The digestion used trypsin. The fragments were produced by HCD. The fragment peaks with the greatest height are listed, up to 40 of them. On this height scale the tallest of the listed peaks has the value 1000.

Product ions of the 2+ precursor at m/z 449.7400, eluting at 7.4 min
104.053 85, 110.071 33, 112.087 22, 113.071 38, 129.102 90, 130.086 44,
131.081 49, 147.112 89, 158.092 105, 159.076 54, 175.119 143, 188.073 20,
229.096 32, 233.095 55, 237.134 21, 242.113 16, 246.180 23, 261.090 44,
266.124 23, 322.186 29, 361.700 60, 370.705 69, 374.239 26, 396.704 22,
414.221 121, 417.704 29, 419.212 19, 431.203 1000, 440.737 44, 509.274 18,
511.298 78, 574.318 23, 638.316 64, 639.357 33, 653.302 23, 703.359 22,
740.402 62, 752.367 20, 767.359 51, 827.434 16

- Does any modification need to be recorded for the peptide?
  The answer is no.

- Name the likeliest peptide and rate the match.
  ASTQHQVK
Chance of being right: 99%

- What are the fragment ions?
  y7²⁺ 414.221, y1-H2O 129.102, y1 147.112, y4 511.298, y6²⁺ 370.705, y6 740.402, y6-H2O²⁺ 361.700, b2 159.076, a2 131.081, y1-NH3 130.086, precursor-H2O²⁺ 440.737, y5 639.357, Imm-H 110.071, y3 374.239, b6 653.302, y2 246.180, b7 752.367, y7 827.434, b3-H2O 242.113